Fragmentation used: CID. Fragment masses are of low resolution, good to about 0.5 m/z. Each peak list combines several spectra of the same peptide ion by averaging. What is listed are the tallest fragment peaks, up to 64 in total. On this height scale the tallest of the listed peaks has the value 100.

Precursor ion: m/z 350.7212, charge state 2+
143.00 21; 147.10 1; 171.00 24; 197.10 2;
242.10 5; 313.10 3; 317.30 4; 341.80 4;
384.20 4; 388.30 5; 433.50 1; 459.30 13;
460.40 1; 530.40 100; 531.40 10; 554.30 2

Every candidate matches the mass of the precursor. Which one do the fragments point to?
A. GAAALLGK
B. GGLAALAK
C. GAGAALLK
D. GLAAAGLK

D fits best.

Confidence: secure
Matched peaks:
| m/z | ion |
|---|---|
| 147.10 | y1 |
| 317.30 | y3 |
| 388.30 | y4 |
| 459.30 | y5 |
| 530.40 | y6 |
| 171.00 | b2 |
| 242.10 | b3 |
| 313.10 | b4 |
| 384.20 | b5 |
| 554.30 | b7 |
| 143.00 | a2 |
| 341.80 | prec-H2O(2+) |
| 460.40 | y5 M+1 |
| 531.40 | y6 M+1 |